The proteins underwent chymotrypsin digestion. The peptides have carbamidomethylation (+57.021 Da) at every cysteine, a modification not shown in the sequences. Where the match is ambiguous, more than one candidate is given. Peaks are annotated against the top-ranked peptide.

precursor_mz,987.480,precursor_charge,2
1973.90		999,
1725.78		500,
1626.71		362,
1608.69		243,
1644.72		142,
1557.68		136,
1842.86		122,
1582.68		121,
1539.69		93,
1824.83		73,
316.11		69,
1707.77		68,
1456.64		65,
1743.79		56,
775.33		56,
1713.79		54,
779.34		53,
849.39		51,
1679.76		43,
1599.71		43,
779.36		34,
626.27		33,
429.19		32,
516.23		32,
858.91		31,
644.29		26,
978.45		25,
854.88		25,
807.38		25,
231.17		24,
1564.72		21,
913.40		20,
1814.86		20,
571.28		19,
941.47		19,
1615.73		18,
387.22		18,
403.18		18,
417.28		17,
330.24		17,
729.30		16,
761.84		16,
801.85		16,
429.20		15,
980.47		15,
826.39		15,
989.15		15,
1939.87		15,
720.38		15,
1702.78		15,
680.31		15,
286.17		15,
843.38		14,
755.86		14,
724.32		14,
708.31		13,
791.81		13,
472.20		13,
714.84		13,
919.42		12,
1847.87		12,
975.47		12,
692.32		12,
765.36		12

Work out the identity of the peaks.
231.17 → y2 +VL
330.24 → y3 +V
417.28 → y4 +S
720.38 → y7 +SDT
316.11 → b3 +DAE
429.20 → b4 +L
516.23 → b5 +S
644.29 → b6 +Q
775.33 → b7 +M
1456.64 → b13
1557.68 → b14 +T
779.34 → b14++
1644.72 → b15 +S
1743.79 → b16 +V
1842.86 → b17 +V
626.27 → b6-H2O
1539.69 → b14-H2O
1626.71 → b15-H2O
1725.78 → b16-H2O
1824.83 → b17-H2O
1814.86 → a17
403.18 → internal-DTSV

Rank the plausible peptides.
DAELSQMQTHISDTSVVL
Estimated confidence: confident